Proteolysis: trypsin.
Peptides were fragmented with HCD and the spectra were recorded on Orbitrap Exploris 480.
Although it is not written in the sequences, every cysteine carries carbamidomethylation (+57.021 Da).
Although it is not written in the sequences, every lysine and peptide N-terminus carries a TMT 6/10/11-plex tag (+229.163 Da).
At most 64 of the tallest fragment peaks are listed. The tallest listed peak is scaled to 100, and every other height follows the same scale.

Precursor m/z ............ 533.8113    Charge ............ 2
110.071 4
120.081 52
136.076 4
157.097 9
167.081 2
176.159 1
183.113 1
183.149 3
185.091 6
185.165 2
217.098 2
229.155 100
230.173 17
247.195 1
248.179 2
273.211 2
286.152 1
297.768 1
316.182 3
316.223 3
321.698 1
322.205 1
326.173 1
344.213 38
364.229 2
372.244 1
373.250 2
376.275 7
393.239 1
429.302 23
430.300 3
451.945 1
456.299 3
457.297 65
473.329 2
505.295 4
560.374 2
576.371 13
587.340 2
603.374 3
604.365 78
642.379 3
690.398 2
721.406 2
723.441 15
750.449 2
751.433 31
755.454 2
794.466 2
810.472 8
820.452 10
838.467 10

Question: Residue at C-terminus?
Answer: Leucine or isoleucine [L/I].

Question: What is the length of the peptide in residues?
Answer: It has 7 residues.

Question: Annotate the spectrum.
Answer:
- 229.16: y2+
- 344.21: b1+
- 457.30: b2+
- 604.37: b3+
- 751.43: b4+
- 838.47: b5+
- 587.34: b3-NH3+
- 820.45: b5-H2O+
- 429.30: a2+
- 576.37: a3+
- 723.44: a4+
- 810.47: a5+
- 157.10: int(SP-CO)
- 167.08: int(SP-H2O)
- 185.09: int(SP)
- 120.08: immonium F

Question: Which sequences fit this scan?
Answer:
1. NIFFSPL [0.90]

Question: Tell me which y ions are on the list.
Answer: y2.

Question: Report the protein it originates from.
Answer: Kallistatin (SERPINA4, P29622), residues 74 to 80; the same sequence is also encoded elsewhere (other genes: 1).

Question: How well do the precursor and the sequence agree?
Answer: Since the calculated m/z is 533.8104, the error works out to +1.8 ppm.